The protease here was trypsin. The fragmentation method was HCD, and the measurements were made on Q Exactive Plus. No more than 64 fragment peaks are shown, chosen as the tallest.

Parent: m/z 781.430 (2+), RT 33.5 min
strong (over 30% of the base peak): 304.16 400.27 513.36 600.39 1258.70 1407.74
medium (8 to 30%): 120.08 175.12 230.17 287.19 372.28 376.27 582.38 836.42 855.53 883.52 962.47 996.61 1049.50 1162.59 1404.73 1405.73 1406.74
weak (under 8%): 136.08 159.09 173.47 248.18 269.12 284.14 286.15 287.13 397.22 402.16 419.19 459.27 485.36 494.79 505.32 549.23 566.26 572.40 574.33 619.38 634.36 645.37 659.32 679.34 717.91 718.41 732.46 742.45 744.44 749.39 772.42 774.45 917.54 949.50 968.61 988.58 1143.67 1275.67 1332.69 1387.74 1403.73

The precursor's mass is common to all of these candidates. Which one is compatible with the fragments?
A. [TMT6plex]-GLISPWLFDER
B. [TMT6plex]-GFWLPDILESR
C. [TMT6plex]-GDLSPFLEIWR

Option A.

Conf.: 0.99
Labelled peaks:
- F immonium, 120.08
- W immonium, 159.09
- y1, 175.12
- intact tag, 230.17
- int PW, 284.14
- y2-H2O, 286.15
- y2-NH3, 287.13
- b1, 287.19
- y2, 304.16
- a2, 372.28
- int PWL, 397.22
- b2, 400.27
- y3-NH3, 402.16
- y3, 419.19
- a3, 485.36
- b3, 513.36
- y4-NH3, 549.23
- y4, 566.26
- a4, 572.40
- b4-H2O, 582.38
- b4, 600.39
- int PWLFD, 659.32
- y5, 679.34
- p-H2O++, 772.42
- a6, 855.53
- b6, 883.52
- y7, 962.47
- a7, 968.61
- b7, 996.61
- y8, 1049.50
- b8, 1143.67
- y9, 1162.59
- b9, 1258.70
- y10, 1275.67
- b10, 1387.74